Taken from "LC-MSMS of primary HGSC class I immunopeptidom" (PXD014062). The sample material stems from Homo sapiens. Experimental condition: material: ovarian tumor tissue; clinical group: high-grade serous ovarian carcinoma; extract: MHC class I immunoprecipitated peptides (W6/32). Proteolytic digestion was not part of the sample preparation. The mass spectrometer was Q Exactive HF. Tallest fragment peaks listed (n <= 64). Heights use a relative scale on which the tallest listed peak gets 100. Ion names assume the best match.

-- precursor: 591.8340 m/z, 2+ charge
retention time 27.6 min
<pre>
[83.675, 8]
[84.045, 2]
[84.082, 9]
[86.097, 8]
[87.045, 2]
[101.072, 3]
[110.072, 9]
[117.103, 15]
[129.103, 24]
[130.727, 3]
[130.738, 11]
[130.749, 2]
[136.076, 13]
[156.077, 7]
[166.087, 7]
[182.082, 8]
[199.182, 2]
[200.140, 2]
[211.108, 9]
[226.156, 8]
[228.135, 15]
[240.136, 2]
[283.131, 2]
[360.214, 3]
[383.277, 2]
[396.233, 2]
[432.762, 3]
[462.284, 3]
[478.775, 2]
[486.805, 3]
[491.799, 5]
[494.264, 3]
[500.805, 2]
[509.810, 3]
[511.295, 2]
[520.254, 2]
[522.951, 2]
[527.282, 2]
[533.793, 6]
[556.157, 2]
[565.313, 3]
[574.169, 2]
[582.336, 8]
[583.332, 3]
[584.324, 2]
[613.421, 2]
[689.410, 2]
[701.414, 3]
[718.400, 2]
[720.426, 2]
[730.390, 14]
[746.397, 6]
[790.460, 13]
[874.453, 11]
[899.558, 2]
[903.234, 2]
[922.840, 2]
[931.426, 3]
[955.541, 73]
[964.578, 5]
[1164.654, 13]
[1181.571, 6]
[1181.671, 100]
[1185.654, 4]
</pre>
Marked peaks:
- 166.087: y1
- 494.264: y4
- 730.390: y6
- 955.541: y8
- 228.135: b2
- 689.410: b6
- 533.793: y9-NH3²⁺
- 211.108: b2-NH3
- 200.140: a2
- 462.284: PKHV internal
- 84.045: imm. E-H2O
- 84.082: imm. K-NH3
- 101.072: imm. Q
- 110.072: imm. H
Putative peptide: VQPKHVKEAF
Reliability: 0.90
Mods: none; Theoretical neutral mass: 1181.6557 Da; Explained intensity: 32%; Bonds covered: 4 of 9; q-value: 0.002; Taxon: Homo sapiens; Neutral mass: 1181.653 Da; Order taken from the database: V1-Q2, P3-K4, H5-V6, K7-A9